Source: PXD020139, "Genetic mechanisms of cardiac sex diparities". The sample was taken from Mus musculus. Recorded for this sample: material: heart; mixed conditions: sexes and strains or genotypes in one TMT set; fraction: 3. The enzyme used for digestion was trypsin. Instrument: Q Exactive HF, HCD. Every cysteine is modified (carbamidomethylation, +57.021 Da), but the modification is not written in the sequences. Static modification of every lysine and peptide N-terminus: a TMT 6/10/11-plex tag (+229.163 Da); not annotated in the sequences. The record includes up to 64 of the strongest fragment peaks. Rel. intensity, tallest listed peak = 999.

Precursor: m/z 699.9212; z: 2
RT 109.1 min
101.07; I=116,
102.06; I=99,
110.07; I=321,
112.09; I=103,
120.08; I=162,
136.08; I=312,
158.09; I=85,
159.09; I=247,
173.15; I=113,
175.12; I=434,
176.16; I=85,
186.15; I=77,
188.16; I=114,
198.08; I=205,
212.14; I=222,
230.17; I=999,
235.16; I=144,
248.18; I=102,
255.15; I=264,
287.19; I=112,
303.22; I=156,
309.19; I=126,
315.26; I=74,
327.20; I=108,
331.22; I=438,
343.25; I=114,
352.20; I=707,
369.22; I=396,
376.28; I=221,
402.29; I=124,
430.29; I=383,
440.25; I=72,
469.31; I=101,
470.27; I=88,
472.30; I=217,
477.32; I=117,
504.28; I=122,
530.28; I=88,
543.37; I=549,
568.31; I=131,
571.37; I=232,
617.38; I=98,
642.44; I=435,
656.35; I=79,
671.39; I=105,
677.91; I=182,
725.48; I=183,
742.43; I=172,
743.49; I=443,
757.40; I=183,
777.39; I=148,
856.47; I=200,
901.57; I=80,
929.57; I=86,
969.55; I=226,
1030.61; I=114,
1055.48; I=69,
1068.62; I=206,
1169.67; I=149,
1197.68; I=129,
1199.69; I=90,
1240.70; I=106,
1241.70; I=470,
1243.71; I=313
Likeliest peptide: TVLVTWTPPR - very high, 99%
Mods: only the fixed ones
Elemental formula: C63[13C]4H108N15[15N]O16
Calculated monoisotopic mass: 1397.8234 Da
Precursor mass error: +3.2 ppm
Intensity explained: 55%
Backbone bonds with an ion: 8 of 9
Observed mass: 1397.828 Da
Residues the ladder does not order: none
Ions assigned: 112.09 [immonium R-NH3], 158.09 [y1-NH3], 159.09 [immonium W], 175.12 [y1], 230.17 [cleaved tag], 255.15 [y2-NH3], 303.22 [a1], 331.22 [b1], 352.20 [y3-NH3], 369.22 [y3], 402.29 [a2], 430.29 [b2], 470.27 [y4], 543.37 [b3], 642.44 [b4], 656.35 [y5], 725.48 [b5-H2O], 743.49 [b5], 757.40 [y6], 856.47 [y7], 901.57 [a6], 929.57 [b6], 969.55 [y8], 1030.61 [b7], 1068.62 [y9]